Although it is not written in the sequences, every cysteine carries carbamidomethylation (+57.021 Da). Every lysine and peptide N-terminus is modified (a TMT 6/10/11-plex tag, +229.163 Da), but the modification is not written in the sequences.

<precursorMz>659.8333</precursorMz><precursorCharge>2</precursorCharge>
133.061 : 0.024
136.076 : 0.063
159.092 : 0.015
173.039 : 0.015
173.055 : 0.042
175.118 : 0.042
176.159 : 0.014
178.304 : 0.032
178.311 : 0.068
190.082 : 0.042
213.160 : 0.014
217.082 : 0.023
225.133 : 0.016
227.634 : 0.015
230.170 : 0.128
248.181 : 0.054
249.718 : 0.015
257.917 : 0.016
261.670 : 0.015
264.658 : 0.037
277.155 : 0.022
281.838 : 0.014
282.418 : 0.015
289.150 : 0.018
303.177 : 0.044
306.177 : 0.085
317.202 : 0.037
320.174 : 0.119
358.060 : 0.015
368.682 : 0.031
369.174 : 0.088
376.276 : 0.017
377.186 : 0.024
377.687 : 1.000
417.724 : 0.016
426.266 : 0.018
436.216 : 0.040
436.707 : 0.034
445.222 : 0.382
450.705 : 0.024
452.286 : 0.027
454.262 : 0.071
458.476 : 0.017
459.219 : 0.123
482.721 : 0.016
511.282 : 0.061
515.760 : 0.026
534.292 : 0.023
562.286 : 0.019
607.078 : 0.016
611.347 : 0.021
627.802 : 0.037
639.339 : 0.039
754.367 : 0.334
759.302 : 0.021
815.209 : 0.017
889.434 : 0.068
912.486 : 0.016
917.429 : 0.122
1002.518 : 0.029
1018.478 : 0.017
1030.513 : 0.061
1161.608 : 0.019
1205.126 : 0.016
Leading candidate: SHGQDYLVGN (confident, 99%)
PTMs: only the fixed ones
Elemental formula: C54[13C]4H88N15[15N]O19
Monoisotopic mass: 1317.6516 Da
Precursor mass error: +0.3 ppm
Share of listed intensity explained: 63%
Bond coverage: 9 of 9
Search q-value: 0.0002
Peptide ends: one end was not made by the enzyme
Order not fixed by the main ion series: none
Fragment assignments: y1 133.061, immonium Y 136.076, y2-NH3 173.055, y2 190.082, internal-LV 213.160, tag ion 230.170, internal-YL 277.155, y3 289.150, b1 317.202, b5-H2O^2 368.682, b5-NH3^2 369.174, b5^2 377.687, a2 426.266, b6-NH3^2 450.705, b2 454.262, b6^2 459.219, b3 511.282, b7^2 515.760, a4 611.347, b4 639.339, b5 754.367, a6 889.434, b6 917.429, a7 1002.518, b7 1030.513

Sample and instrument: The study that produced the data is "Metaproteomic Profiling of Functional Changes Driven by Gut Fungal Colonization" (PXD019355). The sample was taken from Mus musculus. Recorded for this sample: material: jejunal tissue. The peptides result from digestion with trypsin. The measurements used Orbitrap Fusion Lumos as the mass spectrometer and HCD for fragmentation.